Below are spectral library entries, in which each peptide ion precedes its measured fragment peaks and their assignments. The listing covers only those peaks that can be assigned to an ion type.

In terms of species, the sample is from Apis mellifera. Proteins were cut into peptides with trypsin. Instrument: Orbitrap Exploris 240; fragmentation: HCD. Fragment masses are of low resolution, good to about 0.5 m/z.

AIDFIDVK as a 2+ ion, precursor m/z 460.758
120.23	427 [immonium F]
147.19	334 [y(1)]
157.30	999 [a(2)]
185.17	287 [b(2)]
246.24	378 [y(2)]
300.24	91 [b(3)]
361.20	166 [y(3)]
736.48	145 [y(6)]
Confidence in the match: confident, 99%

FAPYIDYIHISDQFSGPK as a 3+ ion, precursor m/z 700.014
147.15	424 [y(1)]
191.18	820 [a(2)]
201.19	467 [b(2)-H2O]
219.23	391 [b(2)]
226.22	324 [y(2)-H2O]
227.21	588 [y(2)-NH3]
244.20	605 [y(2)]
301.19	589 [y(3)]
388.26	411 [y(4)]
558.27	260 [y(10)²⁺]
663.29	226 [y(6)]
865.47	999 [y(8)]
866.48	602 [y(8) 13C]
978.56	629 [y(9)]
979.52	452 [y(9) 13C]
1115.63	805 [y(10)]
1116.59	611 [y(10) 13C]
Confidence in the match: confident, 99%

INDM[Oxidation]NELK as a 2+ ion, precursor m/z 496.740
129.17	560 [y(1)-H2O]
147.18	743 [y(1)]
200.20	220 [a(2)]
211.20	334 [b(2)-NH3]
228.20	304 [b(2)]
260.29	643 [y(2)]
343.20	123 [b(3)]
371.32	277 [y(3)-H2O]
389.35	206 [y(3)]
486.31	143 [y(4)-NH3]
503.37	375 [y(4)]
586.38	425 [b(5)-H2O]
587.44	167 [b(5)-H2O 13C]
650.37	366 [y(5)]
651.34	124 [y(5) 13C]
765.45	569 [y(6)]
766.41	233 [y(6) 13C]
862.44	317 [y(7)-NH3]
863.41	119 [y(7)-NH3 13C]
879.53	999 [y(7)]
880.50	478 [y(7) 13C]
Confidence in the match: confident, 99%